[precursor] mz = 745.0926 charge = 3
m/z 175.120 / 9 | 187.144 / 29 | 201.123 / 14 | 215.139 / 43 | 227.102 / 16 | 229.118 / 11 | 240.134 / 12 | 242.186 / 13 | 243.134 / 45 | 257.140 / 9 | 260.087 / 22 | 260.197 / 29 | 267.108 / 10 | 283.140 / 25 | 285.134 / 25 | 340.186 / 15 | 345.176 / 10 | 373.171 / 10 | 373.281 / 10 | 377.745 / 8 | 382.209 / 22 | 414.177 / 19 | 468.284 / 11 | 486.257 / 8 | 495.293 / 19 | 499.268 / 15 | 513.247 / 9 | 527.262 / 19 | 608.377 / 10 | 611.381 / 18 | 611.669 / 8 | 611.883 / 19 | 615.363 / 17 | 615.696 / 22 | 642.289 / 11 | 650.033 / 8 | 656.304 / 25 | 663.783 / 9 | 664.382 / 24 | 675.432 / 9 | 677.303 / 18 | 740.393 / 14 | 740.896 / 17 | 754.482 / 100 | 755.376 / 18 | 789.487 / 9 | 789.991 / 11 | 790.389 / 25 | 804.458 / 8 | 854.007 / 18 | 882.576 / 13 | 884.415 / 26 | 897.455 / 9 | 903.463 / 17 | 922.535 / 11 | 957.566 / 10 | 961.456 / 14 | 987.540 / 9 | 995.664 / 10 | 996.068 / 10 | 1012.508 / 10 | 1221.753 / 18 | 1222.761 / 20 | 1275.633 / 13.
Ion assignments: 260.197 -> y2+, 373.281 -> y3+, 187.144 -> y3++, 754.482 -> y7+, 377.745 -> y7++, 882.576 -> y8+, 995.664 -> y9+, 1221.753 -> y11+, 611.381 -> y11++, 675.432 -> y12++, 789.487 -> y14++, 854.007 -> y15++, 922.535 -> y16++, 615.363 -> y16+++, 996.068 -> y17++, 664.382 -> y17+++, 243.134 -> b2+, 527.262 -> b4+, 656.304 -> b5+, 755.376 -> b6+, 884.415 -> b7+, 1012.508 -> b8+, 740.393 -> b12++, 987.540 -> b17++, 242.186 -> y2-H2O+, 215.139 -> a2+, 499.268 -> a4+, 201.123 -> internal-EV-CO, 227.102 -> internal-PE, 229.118 -> internal-EV, 257.140 -> internal-FH-CO, 267.108 -> internal-HE, 283.140 -> internal-PGQ, 285.134 -> internal-FH, 340.186 -> internal-PEL, 382.209 -> internal-PGQV, 414.177 -> internal-EFH, 468.284 -> internal-KPEL, 486.257 -> internal-EVEK, 495.293 -> internal-PGQVL, 513.247 -> internal-FHEV, 608.377 -> internal-PGQVLI, 611.883 -> y11++ 13C, 615.696 -> y16+++ 13C, 740.896 -> b12++ 13C, 789.991 -> y14++ 13C, 1222.761 -> y11+ 13C
Peptide matches:
1) IEFHEVEKPELKPGQVLIK (0.99)
Calculated mass: 2232.2518 Da | Intensity explained: 81% | Bonds covered: 12 of 18 | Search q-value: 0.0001 | Source protein: Alcohol dehydrogenase GroES domain protein (Cthe_0388, A3DCE7) | Protein positions: 12-30 | Taxon: Acetivibrio thermocellus | Measured neutral mass: 2232.256 Da

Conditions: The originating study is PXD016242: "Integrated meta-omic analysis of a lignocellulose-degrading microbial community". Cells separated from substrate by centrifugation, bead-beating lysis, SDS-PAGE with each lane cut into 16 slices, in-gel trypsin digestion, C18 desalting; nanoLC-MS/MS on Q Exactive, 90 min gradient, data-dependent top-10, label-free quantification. Sample conditions: organism: SEM1b microbial consortium (Ruminiclostridium thermocellum, Coprothermobacter proteolyticus, Methanothermobacter thermautotrophicus and others); material: cells from culture; medium: spruce cellulose medium; time: 23 h. For digestion, trypsin was used. Instrument: Q Exactive (fragmentation by HCD).